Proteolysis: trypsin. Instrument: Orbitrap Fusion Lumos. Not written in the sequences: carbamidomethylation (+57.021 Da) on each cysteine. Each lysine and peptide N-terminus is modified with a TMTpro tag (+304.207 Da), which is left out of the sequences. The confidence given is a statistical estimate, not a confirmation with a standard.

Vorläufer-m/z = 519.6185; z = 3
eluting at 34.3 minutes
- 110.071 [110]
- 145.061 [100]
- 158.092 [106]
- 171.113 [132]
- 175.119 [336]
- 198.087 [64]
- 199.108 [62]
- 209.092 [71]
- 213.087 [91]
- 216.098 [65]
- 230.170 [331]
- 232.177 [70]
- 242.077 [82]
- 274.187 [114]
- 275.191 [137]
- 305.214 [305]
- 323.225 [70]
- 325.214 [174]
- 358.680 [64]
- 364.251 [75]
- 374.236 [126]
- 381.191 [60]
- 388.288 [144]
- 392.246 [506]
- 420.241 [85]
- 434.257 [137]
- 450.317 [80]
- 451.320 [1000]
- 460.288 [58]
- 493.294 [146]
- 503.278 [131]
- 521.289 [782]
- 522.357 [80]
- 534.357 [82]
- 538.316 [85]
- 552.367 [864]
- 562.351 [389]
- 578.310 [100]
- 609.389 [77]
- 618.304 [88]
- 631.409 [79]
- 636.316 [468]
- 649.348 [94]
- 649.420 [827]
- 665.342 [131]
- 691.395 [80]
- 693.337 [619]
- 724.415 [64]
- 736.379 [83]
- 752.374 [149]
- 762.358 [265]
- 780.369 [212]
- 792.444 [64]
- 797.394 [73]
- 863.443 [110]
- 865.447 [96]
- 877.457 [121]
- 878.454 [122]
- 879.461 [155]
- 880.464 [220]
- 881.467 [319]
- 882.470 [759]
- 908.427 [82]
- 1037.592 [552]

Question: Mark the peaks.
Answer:
451.320 y(1)+
522.357 y(2)+
609.389 y(3)+
724.415 y(4)+
434.257 b(1)+
521.289 b(2)+
649.348 b(3)+
736.379 b(4)+
503.278 b(2)-H2O+
493.294 a(2)+
305.214 whole tag

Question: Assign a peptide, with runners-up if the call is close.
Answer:
- ESQSPDSAK (0.99)

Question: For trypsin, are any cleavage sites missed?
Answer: No missed sites.

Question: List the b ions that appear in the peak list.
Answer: b1, b2, b3 and b4.

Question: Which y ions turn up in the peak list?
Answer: y1, y2, y3 and y4.

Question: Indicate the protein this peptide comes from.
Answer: Isoform 5 of Sorbin and SH3 domain-containing protein 2 (Sorbs2, Q3UTJ2-5), residues 37 to 45; number of other genes with the same peptide: 2.